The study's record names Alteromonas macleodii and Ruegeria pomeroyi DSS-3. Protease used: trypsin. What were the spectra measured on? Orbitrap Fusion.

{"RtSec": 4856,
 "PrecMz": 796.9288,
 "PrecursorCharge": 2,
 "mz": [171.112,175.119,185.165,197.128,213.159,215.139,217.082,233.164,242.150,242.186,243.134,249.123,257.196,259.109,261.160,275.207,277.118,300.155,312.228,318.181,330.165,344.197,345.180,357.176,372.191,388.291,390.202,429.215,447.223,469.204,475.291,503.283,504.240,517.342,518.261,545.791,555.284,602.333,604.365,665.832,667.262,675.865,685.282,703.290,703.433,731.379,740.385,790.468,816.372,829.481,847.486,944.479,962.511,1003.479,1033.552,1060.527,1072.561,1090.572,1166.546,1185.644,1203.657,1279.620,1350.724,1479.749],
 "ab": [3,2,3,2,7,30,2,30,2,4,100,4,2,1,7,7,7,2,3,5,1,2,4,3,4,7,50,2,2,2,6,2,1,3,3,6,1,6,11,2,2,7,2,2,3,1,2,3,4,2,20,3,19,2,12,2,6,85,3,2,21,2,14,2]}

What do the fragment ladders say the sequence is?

With a charge of 2+, the precursor at m/z 796.9288 amounts to 1591.843 Da as a neutral molecule.

y series, C-terminal residue first, counted from water plus a proton (19.018):
y2 275.207: +256.189 = perhaps K + K
y3 388.291: +113.084 = L/I
y5 604.365: +216.074 = a gap that fits D + T, or E + S (order open)
y6 703.433: +99.068 = V
y7 790.468: +87.035 = S
y8 847.486: +57.018 = G
y9 962.511: +115.025 = D
y10 1033.552: +71.041 = A
y11 1090.572: +57.020 = G
y12 1203.657: +113.085 = L/I
y13 1350.724: +147.067 = F
Subtracting the last y ion from MH+: 242.13 = a gap that fits E + L/I, or K + N (order open)

Start at 1.007 (a proton) and follow the b series from the N-terminus:
b2 243.134: +242.127 = a gap that fits E + L/I, or K + N (order open)
b3 390.202: +147.068 = F
b4 503.283: +113.081 = L/I

Putting the steps together: [242.127]FLGADGSV[216.074]L[256.189]. This is not a full sequence. Mass does not tell L from I, so L stands for either.

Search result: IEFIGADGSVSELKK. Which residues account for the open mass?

- IE: calculated 242.127, observed 242.127
- SE: calculated 216.075, observed 216.074
- KK: calculated 256.190, observed 256.189
Total: 1591.846 Da calculated, 1591.843 Da from the precursor.

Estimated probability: 0.99
Marked peaks: [(243.134, "b2+"), (1090.572, "y11+"), (390.202, "b3+"), (233.164, "FI-CO internal"), (215.139, "a2+"), (1203.657, "y12+"), (847.486, "y8+"), (962.511, "y9+"), (1350.724, "y13+"), (1033.552, "y10+"), (604.365, "y5+"), (275.207, "y2+"), (261.160, "FI internal"), (675.865, "y13++"), (277.118, "EF internal"), (388.291, "y3+"), (602.333, "y12++"), (1072.561, "y11-H2O+"), (545.791, "y11++"), (475.291, "a4+"), (318.181, "FIG internal"), (372.191, "b3-H2O+"), (249.123, "EF-CO internal"), (242.186, "LK internal"), (357.176, "IGAD internal"), (790.468, "y7+"), (703.433, "y6+"), (171.112, "IG internal"), (447.223, "EFIG internal"), (740.385, "y14++"), (217.082, "SE internal"), (242.150, "IGA internal"), (829.481, "y8-H2O+"), (1185.644, "y12-H2O+"), (257.196, "y2-H2O+"), (503.283, "b4+"), (330.165, "SEL internal"), (731.379, "y14-H2O++"), (259.109, "EF-H2O internal")]